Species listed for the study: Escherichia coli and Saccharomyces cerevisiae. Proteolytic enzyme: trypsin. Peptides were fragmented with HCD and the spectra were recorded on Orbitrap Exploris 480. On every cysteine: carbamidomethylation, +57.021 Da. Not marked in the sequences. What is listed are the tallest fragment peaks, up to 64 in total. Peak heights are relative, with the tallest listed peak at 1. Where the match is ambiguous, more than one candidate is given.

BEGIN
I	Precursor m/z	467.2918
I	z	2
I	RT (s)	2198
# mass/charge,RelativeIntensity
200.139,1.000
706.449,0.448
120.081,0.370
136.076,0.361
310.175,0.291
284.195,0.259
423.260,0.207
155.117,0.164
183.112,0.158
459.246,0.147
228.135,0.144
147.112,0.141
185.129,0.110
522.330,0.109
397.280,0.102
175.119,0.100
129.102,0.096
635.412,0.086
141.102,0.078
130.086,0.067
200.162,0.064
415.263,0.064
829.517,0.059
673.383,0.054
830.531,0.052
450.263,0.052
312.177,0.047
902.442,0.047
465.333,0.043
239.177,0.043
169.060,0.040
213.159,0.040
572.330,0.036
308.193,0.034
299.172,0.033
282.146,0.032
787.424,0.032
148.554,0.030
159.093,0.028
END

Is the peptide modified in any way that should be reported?
No.

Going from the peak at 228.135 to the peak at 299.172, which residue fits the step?
The peaks are 71.037 apart, matching alanine (A) with residue mass 71.037.

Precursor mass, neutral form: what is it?
(m/z − 1.00728) × 2 = 932.569 Da.

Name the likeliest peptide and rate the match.
NIALVLYK [0.99]

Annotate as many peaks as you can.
{"200.139": "a2", "706.449": "y6", "136.076": "imm. Y", "310.175": "y2", "284.195": "internal ALV", "423.260": "y3", "228.135": "b2", "147.112": "y1", "185.129": "internal IA", "522.330": "y4", "397.280": "internal IALV", "129.102": "y1-18", "635.412": "y5", "130.086": "y1-17", "213.159": "internal LV", "299.172": "b3", "282.146": "b3-17"}

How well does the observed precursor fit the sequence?
That is an error of -0.5 ppm, since the calculated m/z is 467.2920.

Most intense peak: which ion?
m/z 200.139, ion a2, the first 2 residues (NI), charge 1+, minus CO.